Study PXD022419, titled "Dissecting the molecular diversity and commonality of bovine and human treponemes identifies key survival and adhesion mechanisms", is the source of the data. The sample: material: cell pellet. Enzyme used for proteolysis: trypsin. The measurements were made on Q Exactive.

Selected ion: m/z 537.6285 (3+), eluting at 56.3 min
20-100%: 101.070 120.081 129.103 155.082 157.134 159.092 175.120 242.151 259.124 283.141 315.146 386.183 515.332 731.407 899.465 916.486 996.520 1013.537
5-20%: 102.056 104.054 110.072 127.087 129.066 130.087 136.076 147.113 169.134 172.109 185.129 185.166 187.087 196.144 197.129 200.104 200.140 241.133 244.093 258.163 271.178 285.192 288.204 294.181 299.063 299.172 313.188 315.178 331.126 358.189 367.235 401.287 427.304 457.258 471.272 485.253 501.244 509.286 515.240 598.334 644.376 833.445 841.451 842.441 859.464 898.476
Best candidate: IAGAWVPGQSENLLR
Conf.: very strong, 99%
Not ruled out: n/a
PTMs: none
Calculated monoisotopic mass: 1609.8576 Da
Cleavages seen: 12 of 14
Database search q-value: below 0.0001
Peak identities: Q immonium 101.070 | E immonium 102.056 | int PG-CO 127.087 | int AG 129.066 | int PG 155.082 | a2 157.134 | W immonium 159.092 | int VP-CO 169.134 | y1 175.120 | b2 185.129 | int VP 197.129 | int AGA 200.104 | b3 242.151 | int EN 244.093 | y2-NH3 271.178 | int PGQ 283.141 | a4 285.192 | y2 288.204 | b4 313.188 | int GAW 315.146 | int SEN 331.126 | int AGAW 386.183 | y3 401.287 | y4 515.332 | b6 598.334 | y5 644.376 | y6 731.407 | y7-H2O 841.451 | y7-NH3 842.441 | y7 859.464 | y8-H2O 898.476 | y8-NH3 899.465 | y8 916.486 | y9-NH3 996.520 | y9 1013.537